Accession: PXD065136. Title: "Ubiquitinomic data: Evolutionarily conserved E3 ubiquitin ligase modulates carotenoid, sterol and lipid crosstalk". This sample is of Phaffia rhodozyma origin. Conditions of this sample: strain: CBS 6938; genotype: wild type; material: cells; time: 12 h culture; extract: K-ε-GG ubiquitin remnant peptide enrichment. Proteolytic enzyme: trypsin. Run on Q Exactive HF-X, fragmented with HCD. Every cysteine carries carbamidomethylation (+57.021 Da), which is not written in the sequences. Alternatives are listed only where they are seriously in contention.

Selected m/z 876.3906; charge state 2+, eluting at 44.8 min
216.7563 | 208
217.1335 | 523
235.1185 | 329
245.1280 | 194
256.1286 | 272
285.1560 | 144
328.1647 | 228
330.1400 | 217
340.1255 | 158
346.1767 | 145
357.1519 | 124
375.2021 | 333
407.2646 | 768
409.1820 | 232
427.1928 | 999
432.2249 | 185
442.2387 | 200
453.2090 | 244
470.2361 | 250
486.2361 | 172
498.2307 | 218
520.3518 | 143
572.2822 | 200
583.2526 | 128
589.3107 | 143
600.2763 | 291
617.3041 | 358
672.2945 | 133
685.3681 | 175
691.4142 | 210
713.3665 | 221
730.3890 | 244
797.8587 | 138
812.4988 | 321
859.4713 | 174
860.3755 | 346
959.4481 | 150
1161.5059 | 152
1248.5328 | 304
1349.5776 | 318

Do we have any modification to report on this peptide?
No, nothing to report.

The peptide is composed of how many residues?
The peptide is 18 residues long.

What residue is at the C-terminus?
Serine, i.e. S.

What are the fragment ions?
{"330.1400": "y3", "427.1928": "y4", "498.2307": "y5", "672.2945": "y7", "860.3755": "y9", "959.4481": "y10", "1161.5059": "y12", "1248.5328": "y13", "1349.5776": "y14", "256.1286": "b3", "409.1820": "y4-18", "486.2361": "b5-18", "328.1647": "int PFT-18", "346.1767": "int PFT"}

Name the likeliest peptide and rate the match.
1. TGPFTSSDVSTSSAPHSS, 99%